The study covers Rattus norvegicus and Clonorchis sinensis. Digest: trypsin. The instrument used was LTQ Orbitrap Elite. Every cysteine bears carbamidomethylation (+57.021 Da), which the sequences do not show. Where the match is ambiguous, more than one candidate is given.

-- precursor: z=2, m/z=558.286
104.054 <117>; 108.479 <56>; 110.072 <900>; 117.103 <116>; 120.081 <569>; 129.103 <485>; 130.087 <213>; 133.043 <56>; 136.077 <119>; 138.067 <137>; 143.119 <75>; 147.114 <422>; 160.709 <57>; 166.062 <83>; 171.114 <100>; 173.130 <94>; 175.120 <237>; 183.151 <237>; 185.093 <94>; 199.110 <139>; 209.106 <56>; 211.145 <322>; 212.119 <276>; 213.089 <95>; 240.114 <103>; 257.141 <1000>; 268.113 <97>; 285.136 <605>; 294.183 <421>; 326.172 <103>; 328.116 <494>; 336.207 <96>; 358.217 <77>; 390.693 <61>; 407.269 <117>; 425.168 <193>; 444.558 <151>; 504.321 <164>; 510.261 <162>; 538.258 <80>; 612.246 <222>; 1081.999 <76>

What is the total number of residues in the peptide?
9 residues in total.

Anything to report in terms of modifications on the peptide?
No modifications to list.

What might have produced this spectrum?
HFPDDPLFK
Match probability: 99%

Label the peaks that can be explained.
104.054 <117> [?]; 108.479 <56> [?]; 110.072 <900> [imm. H]; 117.103 <116> [?]; 120.081 <569> [imm. F]; 129.103 <485> [y1-H2O]; 130.087 <213> [y1-NH3]; 133.043 <56> [?]; 136.077 <119> [?]; 138.067 <137> [?]; 143.119 <75> [?]; 147.114 <422> [y1]; 160.709 <57> [?]; 166.062 <83> [?]; 171.114 <100> [?]; 173.130 <94> [?]; 175.120 <237> [?]; 183.151 <237> [int(PL-CO)]; 185.093 <94> [int(PD-CO)]; 199.110 <139> [?]; 209.106 <56> [?]; 211.145 <322> [int(PL)]; 212.119 <276> [?]; 213.089 <95> [int(PD)]; 240.114 <103> [?]; 257.141 <1000> [a2]; 268.113 <97> [?]; 285.136 <605> [b2]; 294.183 <421> [y2]; 326.172 <103> [int(DPL)]; 328.116 <494> [int(PDD)]; 336.207 <96> [?]; 358.217 <77> [int(PLF)]; 390.693 <61> [?]; 407.269 <117> [y3]; 425.168 <193> [int(PDDP)]; 444.558 <151> [?]; 504.321 <164> [y4]; 510.261 <162> [?]; 538.258 <80> [int(PDDPL)]; 612.246 <222> [b5]; 1081.999 <76> [?]